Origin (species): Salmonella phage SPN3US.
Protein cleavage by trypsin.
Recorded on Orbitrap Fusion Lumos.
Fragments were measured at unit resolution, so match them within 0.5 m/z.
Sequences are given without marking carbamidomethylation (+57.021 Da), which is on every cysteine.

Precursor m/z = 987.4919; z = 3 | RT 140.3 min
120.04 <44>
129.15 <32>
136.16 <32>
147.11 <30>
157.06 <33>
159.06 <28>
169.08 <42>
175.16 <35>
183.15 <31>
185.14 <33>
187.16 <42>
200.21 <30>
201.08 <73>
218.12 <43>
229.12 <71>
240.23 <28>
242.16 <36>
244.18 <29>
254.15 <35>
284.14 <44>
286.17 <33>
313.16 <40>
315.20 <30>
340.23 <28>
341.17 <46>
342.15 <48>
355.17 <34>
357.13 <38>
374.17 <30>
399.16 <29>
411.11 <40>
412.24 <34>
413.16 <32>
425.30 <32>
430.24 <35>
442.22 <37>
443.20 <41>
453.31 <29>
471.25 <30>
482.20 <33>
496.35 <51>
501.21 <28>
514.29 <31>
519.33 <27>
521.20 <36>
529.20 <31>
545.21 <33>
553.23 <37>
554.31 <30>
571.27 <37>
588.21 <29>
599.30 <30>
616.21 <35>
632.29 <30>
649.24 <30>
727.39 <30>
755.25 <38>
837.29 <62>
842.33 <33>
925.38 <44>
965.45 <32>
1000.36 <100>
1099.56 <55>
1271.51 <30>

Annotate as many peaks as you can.
y1 +K at 147.11, y2 +A at 218.12, y5 +TAM at 521.20, y6 +Q at 649.24, y8 +ST at 837.29, y9 +Y at 1000.36, y9^2 at 501.21, y10 +V at 1099.56, y12 +TA at 1271.51, b2 +DL at 229.12, b3 +L at 342.15, b4 +T at 443.20, b5 +Q at 571.27, b8 +AEA at 842.33, b11^2 +TMT at 588.21, b5-18 at 553.23, b9-18 at 925.38, a2 at 201.08, Imm-Y at 136.16

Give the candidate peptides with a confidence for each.
DLLTQAEATMTSAVSAVTAVYSTQTAMAK (confident)

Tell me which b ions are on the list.
b2, b3, b4, b5, b8 and b11.

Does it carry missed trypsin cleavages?
None.

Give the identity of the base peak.
The signal at m/z 1000.36 is annotated y9: the last 9 residues (YSTQTAMAK), charge 1+.